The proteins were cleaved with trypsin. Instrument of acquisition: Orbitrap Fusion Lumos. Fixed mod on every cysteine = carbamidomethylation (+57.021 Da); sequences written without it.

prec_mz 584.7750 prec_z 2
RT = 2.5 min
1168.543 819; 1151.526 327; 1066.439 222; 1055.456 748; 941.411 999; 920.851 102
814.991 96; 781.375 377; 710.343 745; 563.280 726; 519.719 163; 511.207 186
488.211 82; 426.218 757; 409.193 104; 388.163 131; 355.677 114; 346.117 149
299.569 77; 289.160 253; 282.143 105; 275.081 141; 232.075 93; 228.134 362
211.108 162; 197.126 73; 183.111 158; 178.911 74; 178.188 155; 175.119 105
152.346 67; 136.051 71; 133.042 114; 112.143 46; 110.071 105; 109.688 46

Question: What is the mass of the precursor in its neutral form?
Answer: Using (m/z − 1.00728) × 2, the mass is 1167.535 Da.

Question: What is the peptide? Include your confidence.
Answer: LNCAFHHNR
How sure: 99%

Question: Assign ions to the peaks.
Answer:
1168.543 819 [parent]; 1151.526 327 [?]; 1066.439 222 [?]; 1055.456 748 [y8]; 941.411 999 [y7]; 920.851 102 [?]
814.991 96 [?]; 781.375 377 [y6]; 710.343 745 [y5]; 563.280 726 [y4]; 519.719 163 [y8-NH3++]; 511.207 186 [?]
488.211 82 [?]; 426.218 757 [y3]; 409.193 104 [y3-NH3]; 388.163 131 [b3]; 355.677 114 [y5++]; 346.117 149 [NCA internal]
299.569 77 [?]; 289.160 253 [y2]; 282.143 105 [y4++]; 275.081 141 [NC internal]; 232.075 93 [CA internal]; 228.134 362 [b2]
211.108 162 [b2-NH3]; 197.126 73 [?]; 183.111 158 [?]; 178.911 74 [?]; 178.188 155 [?]; 175.119 105 [y1]
152.346 67 [?]; 136.051 71 [?]; 133.042 114 [immonium C(cam)]; 112.143 46 [?]; 110.071 105 [immonium H]; 109.688 46 [?]

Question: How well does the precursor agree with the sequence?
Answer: The error is -0.1 ppm, given a calculated m/z of 584.7751.